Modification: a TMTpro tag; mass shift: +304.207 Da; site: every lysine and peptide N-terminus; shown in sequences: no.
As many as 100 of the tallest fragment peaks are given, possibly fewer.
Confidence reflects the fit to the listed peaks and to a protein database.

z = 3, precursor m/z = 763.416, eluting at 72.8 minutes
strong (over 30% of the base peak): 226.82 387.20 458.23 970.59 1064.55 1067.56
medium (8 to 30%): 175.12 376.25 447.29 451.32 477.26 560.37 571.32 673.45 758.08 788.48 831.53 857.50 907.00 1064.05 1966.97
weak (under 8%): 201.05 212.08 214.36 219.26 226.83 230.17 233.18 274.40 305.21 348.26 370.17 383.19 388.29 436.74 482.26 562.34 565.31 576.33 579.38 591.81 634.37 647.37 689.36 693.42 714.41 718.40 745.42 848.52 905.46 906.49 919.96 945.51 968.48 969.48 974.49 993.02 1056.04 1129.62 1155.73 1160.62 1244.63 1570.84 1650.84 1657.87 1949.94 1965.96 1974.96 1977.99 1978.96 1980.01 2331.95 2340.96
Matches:
* GDVAALNVDALTENQK, carrying a sodium ion in place of a proton (+21.982 Da) at an undetermined site, probability 40%
Explained peaks:
cleaved tag	305.21
y1	451.32
b2	477.26
y7^2	565.31
b3	576.33
y2	579.38
b4	647.37
y3	693.42
b5	718.40
y14^2	906.49
y14^2+i	907.00
y7	1129.62
y8	1244.63
y11	1570.84

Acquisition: The peptides come from proteins digested with trypsin. The measurements were made on Orbitrap Fusion Lumos.